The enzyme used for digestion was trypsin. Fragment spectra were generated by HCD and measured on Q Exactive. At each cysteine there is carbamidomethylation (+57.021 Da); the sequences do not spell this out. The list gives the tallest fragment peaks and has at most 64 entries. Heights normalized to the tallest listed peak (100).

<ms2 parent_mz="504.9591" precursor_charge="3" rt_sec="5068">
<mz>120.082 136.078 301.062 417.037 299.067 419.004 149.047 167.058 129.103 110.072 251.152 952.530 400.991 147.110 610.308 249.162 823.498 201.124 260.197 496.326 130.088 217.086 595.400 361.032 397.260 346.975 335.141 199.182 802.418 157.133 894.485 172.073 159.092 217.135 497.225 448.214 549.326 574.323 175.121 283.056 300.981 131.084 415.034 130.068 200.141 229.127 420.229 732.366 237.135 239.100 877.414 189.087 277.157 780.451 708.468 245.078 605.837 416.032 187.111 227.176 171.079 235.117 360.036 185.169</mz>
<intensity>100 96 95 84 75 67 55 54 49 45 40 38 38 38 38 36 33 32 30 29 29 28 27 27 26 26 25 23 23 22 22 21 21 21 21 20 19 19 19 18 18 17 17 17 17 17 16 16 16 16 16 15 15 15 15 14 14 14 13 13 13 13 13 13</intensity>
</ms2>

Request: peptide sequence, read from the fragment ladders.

Precursor m/z 504.9591, charge 3+, neutral mass 1511.855 Da.

y-ion ladder, read starting at the C-terminus, from H2O plus a proton (19.018):
y1 147.110: +128.092 = K
y2 260.197: +113.087 = L/I
y3 397.260: +137.063 = H
y4 496.326: +99.066 = V
y5 595.400: +99.074 = V
y6 708.468: +113.068 = L/I
y7 823.498: +115.030 = D
y8 952.530: +129.032 = E
Intact peptide (MH+) less the final y ion: 560.33 = an unresolved gap

b-ion series, N-terminus onward, starting at 1.007 (a proton):
b2 277.157: +276.150 = a gap consistent with L/I + Y
b4 448.214: +171.057 = a gap consistent with G + N

Joining the ladders at b 448.214 and y 952.530: 113.13 = L/I

Together the steps give <276.150><171.057>LEDLVVHLK, with each open stretch written as its mass. I and L are not distinguished.

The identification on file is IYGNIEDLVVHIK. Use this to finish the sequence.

Gap 276.150 -> IY (276.147)
Gap 171.057 -> GN (171.064)
Whole peptide: calculated 1511.835 Da, measured 1511.855.

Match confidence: almost certain
Interpreted peaks:
110.072: imm. H
129.103: y1-H2O
130.088: y1-NH3
136.078: imm. Y
147.110: y1
249.162: a2
260.197: y2
277.157: b2
397.260: y3
448.214: b4
496.326: y4
595.400: y5
708.468: y6
823.498: y7
952.530: y8